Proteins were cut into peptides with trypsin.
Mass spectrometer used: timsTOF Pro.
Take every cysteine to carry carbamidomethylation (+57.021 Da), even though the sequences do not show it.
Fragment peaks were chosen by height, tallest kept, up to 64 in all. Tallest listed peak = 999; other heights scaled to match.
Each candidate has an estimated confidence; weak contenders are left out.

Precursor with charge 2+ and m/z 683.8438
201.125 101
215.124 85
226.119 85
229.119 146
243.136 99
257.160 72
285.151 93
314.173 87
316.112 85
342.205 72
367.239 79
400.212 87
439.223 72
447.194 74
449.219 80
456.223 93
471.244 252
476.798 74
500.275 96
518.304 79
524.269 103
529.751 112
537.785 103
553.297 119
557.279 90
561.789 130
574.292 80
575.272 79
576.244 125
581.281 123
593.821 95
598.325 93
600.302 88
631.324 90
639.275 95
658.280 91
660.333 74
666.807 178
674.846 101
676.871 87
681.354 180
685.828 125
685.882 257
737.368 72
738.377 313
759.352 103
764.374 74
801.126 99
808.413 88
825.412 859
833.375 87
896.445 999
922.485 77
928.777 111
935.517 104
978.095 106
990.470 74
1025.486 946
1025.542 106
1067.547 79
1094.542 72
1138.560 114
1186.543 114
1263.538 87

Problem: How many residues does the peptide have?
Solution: Residues: 12.

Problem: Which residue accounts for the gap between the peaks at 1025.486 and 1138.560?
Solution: Delta = 113.074; match: leucine or isoleucine (L/I) (residue mass 113.084).

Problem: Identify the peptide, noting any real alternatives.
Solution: DLIEASGYETIR (0.99)

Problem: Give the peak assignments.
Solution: 201.125 is a(2), 229.119 is b(2), 314.173 is internal IEA, 342.205 is b(3), 471.244 is b(4), 500.275 is y(4)-H2O, 524.269 is b(5)-H2O, 674.846 is precursor-H2O++, 681.354 is y(5), 738.377 is y(6), 825.412 is y(7), 896.445 is y(8), 1025.486 is y(9), 1138.560 is y(10)

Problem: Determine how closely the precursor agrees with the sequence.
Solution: A theoretical m/z of 683.8461 puts the error at -3.3 ppm.

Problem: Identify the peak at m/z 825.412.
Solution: m/z 825.412: y(7), the last 7 residues (SGYETIR), charge 1+.

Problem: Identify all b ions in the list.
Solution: b2, b3 and b4.